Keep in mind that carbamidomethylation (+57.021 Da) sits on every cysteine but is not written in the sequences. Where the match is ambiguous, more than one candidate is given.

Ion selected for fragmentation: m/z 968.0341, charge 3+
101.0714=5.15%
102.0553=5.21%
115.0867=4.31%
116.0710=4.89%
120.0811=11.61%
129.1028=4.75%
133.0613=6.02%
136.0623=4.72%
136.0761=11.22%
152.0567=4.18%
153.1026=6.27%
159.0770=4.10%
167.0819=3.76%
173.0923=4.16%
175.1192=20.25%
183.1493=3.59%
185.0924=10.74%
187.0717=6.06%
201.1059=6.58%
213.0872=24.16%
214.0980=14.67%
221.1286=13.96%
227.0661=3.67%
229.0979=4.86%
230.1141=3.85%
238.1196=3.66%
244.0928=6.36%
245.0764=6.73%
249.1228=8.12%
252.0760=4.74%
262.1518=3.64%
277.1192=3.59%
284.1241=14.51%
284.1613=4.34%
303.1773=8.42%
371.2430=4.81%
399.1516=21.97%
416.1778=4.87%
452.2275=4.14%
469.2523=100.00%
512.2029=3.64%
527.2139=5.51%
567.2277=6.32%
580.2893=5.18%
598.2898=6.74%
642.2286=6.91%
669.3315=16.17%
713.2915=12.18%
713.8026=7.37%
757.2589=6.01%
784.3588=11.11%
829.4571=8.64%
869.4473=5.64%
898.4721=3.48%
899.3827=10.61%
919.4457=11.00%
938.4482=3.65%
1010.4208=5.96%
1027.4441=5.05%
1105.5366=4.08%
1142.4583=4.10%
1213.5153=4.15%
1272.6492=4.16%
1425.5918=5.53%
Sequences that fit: {"TFEGLDDEDEPMPDADQDDAEPS(+79.97)QR": 0.99}
Mods: phosphorylation on S23 | Chemical formula: C114H169N30O55PS | Theoretical neutral mass: 2901.0808 Da | Stretches of unproven order: T1-F2, E3-E21, P22-S23
Annotated peaks:
mz,ion
101.0714,Imm-Q
102.0553,Imm-E
120.0811,Imm-F
159.0770,internal EG-CO
175.1192,y(1)
185.0924,internal PD-CO
187.0717,internal EG
201.1059,internal PM-CO
213.0872,internal PD
221.1286,a(2)
227.0661,internal DE-H2O
229.0979,internal PM
244.0928,internal DQ
245.0764,internal DE
249.1228,b(2)
277.1192,internal FE
284.1241,internal PDA
303.1773,y(2)
399.1516,internal PDAD
469.2523,y(4)-H3PO4
527.2139,internal PDADQ
567.2277,y(4)
598.2898,y(5)-H3PO4
642.2286,internal PDADQD
669.3315,y(6)-H3PO4
713.2915,y(13)-H3PO4²⁺
713.8026,y(13)-H3PO4²⁺ M+1
784.3588,y(7)-H3PO4
899.3827,y(8)-H3PO4
1027.4441,y(9)-H3PO4
1142.4583,y(10)-H3PO4
1213.5153,y(11)-H3PO4
1425.5918,y(13)-H3PO4

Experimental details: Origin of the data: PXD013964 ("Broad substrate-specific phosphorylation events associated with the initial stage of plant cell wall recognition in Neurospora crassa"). The specimen is from Neurospora crassa. Recorded for this sample: strain: FGSC 2489; genotype: wild type; medium: Vogel's salts, pre-grown on 2% sucrose; treatment: glucomannodextrins; dose: 2 mM; time: 2 minute; extract: IMAC phosphopeptide enrichment. Recorded on Q Exactive.